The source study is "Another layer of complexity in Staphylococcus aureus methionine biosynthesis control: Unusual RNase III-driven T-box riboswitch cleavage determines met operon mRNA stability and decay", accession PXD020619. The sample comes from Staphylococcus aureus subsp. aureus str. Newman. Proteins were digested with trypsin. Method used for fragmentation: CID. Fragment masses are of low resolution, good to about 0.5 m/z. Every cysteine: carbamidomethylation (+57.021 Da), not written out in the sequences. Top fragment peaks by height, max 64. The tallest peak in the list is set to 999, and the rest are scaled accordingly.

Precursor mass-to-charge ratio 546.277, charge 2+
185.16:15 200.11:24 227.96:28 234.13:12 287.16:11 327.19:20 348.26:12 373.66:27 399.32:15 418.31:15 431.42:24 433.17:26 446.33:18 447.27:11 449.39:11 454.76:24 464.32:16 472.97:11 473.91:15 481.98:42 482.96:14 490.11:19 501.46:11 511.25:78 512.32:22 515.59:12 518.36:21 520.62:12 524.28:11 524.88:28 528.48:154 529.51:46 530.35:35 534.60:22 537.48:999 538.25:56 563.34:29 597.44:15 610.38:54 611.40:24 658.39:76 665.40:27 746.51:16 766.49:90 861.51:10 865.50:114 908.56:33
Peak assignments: [(511.25, "y3 +YYR[Label:13C(6)15N(4)]"), (610.38, "y4 +V"), (373.66, "y5++ +K[Label:13C(6)15N(2)]"), (431.42, "y6++ +D"), (563.34, "b5-H2O"), (537.48, "prec-H2O++"), (512.32, "y3 M+1"), (611.40, "y4 M+1")]
Call: ETDK[Label:13C(6)15N(2)]VYYR[Label:13C(6)15N(4)]
P(correct): 99%
PTMs: a heavy SILAC label on K4 and a heavy SILAC label on R8
Source protein: Large ribosomal subunit protein uL13 (rplM, A6QJ60)
Taxon: Staphylococcus aureus
Order taken from the database: E1-T2, Y6-R8